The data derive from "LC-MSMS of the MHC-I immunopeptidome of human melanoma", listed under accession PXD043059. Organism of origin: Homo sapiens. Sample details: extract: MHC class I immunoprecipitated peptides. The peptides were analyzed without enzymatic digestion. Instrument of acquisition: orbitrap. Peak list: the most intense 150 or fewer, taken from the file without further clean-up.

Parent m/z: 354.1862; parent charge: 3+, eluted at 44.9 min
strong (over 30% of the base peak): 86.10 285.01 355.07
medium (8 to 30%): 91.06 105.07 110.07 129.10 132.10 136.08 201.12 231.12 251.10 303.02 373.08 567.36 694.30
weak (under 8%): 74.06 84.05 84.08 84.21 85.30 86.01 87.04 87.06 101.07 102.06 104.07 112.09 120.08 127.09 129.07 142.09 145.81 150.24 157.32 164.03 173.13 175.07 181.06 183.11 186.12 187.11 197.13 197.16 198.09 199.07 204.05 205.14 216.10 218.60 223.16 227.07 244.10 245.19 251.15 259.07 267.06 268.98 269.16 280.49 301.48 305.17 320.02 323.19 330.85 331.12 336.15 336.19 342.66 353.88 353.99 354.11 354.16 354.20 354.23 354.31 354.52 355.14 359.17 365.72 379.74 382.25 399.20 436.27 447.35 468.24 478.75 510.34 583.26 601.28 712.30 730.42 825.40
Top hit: SQDYGKHLL
Certainty: very strong, 99%
Alternatives: n/a
Molecular formula: C47H73N13O15; Monoisotopic mass: 1059.5349 Da; Mass error: +1.8 ppm; Explained intensity: 38%; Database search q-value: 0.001
Fragment matches: 86.10 immonium L/I | 136.08 immonium Y | 132.10 y_1 | 110.07 immonium H | 567.36 y_5 | 216.10 b_2 | 84.05 immonium Q-NH3 | 382.25 y_3 | 84.08 immonium K-NH3 | 478.75 y_8-NH3²⁺ | 245.19 y_2 | 251.15 HL internal | 436.27 GKHL internal | 101.07 immonium Q | 199.07 b_2-NH3 | 186.12 GK internal | 730.42 y_6 | 510.34 y_4 | 323.19 GKH internal | 365.72 y_6²⁺ | 331.12 b_3 | 223.16 HL-CO internal | 198.09 b_2-H2O | 244.10 QD internal